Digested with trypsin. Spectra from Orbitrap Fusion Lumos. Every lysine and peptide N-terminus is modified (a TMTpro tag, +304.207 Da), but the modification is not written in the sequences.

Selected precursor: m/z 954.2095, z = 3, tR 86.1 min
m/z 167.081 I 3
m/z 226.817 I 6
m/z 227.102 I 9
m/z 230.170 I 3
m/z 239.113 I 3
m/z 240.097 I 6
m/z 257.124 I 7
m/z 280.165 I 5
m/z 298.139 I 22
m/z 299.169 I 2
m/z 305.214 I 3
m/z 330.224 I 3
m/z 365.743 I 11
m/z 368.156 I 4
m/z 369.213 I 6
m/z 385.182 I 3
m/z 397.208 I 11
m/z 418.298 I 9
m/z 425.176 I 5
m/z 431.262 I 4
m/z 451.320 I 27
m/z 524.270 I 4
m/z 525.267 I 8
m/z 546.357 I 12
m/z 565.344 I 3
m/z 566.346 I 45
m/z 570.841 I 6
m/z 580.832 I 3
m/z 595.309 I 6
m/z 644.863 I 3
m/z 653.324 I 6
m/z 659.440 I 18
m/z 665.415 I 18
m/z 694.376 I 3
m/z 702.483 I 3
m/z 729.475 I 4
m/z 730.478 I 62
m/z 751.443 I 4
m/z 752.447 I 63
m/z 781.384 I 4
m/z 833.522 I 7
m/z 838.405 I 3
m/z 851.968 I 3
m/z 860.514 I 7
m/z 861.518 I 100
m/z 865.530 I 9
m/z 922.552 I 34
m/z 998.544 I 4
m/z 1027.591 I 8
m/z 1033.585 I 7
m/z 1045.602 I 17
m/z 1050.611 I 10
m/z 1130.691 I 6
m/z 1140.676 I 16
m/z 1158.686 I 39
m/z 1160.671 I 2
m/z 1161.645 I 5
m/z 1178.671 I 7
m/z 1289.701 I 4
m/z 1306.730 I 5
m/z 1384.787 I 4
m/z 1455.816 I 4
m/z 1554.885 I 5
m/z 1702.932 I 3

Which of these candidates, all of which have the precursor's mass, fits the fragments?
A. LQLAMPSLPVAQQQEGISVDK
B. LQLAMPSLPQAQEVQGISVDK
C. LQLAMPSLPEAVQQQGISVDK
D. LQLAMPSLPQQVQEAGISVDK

Candidate C.

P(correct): 99%
Ion assignments:
- 227.102: internal PE
- 257.124: internal QQ
- 298.139: internal PEA
- 299.169: internal AVQ
- 305.214: tag ion
- 385.182: internal QQQ
- 397.208: internal PEAV
- 418.298: b1
- 451.320: y1
- 524.270: internal PSLPE
- 525.267: internal PEAVQ
- 546.357: b2
- 566.346: y2
- 580.832: y8-H2O++
- 595.309: internal PSLPEA
- 644.863: y9-H2O++
- 653.324: internal PEAVQQ
- 659.440: b3
- 665.415: y3
- 702.483: a4
- 730.478: b4
- 752.447: y4
- 833.522: a5
- 851.968: y13++
- 861.518: b5
- 865.530: y5
- 922.552: y6
- 1027.591: b7-H2O
- 1033.585: y7-NH3
- 1045.602: b7
- 1050.611: y7
- 1130.691: a8
- 1140.676: b8-H2O
- 1158.686: b8
- 1161.645: y8-NH3
- 1178.671: y8
- 1289.701: y9-NH3
- 1306.730: y9
- 1384.787: b10
- 1455.816: b11
- 1554.885: b12
- 1702.932: y13